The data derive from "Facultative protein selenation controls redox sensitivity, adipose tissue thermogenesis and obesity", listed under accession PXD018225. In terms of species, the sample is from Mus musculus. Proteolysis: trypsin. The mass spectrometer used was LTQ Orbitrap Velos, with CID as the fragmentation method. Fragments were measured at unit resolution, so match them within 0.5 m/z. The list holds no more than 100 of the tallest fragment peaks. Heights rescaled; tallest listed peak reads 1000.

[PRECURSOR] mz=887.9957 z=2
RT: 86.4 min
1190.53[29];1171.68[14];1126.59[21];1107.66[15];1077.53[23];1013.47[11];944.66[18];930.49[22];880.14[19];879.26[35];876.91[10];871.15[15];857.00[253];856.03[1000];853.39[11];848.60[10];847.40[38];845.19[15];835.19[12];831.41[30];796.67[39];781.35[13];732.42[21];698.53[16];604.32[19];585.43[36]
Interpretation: [+229.1629]-NMEQVVM[+15.9949]IPSLLR (0.90)
Chemical formula: C74[13C]4H136N19[15N]O22S2 | Matched intensity: 11% | Bond coverage: 5 of 12 | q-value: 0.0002 | Source protein: Thyroid hormone-inducible hepatic protein (Thrsp, Q62264) | Protein's organism: Mus musculus | Neutral mass: 1773.977 Da | Stretches of unproven order: N1-Q4, P9-R13
Marked peaks: y(5) 585.43, b(4) 732.42, b(5) 831.41, precursor-H2O²⁺ 879.26, b(6) 930.49, b(7) 1077.53, b(8) 1190.53